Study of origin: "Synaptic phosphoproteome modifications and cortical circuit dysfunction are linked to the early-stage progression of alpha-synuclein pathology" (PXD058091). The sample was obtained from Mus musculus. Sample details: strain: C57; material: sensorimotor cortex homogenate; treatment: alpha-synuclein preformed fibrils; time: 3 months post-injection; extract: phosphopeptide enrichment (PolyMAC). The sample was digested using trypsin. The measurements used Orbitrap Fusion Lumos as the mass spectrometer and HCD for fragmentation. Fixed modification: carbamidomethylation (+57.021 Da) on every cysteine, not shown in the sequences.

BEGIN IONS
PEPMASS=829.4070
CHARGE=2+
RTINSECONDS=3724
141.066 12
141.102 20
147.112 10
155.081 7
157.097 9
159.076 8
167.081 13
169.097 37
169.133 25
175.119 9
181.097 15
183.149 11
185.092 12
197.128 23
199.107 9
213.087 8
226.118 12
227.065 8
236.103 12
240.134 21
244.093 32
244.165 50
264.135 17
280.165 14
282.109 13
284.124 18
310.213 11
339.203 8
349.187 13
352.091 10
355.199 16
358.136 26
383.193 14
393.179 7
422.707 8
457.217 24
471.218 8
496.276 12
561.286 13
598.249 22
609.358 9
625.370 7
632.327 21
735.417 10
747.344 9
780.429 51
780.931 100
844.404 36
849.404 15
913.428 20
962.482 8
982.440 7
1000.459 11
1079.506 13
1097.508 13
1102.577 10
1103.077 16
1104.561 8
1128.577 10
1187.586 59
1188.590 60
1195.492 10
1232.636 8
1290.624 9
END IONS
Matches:
1. DQNLPQILEESRSE [0.90]
Elemental formula: C68H112N20O28 | Calculated mass: 1656.7955 Da | Mass error: +2.4 ppm | Intensity explained: 19% | Source protein: Contactin-associated protein 1 (Cntnap1, O54991) | Location: 1372-1385 | Organism: Mus musculus | Neutral mass: 1656.799 Da | Order not fixed by the main ion series: D1-Q2, P5-Q6, L8-E14
Identified fragments:
| m/z | ion |
|---|---|
| 1188.590 | y10 iso1 |
| 1187.586 | y10 |
| 244.093 | b2 |
| 358.136 | b3 |
| 849.404 | y7 |
| 471.218 | b4 |
| 227.065 | b2-NH3 |
| 962.482 | y8 |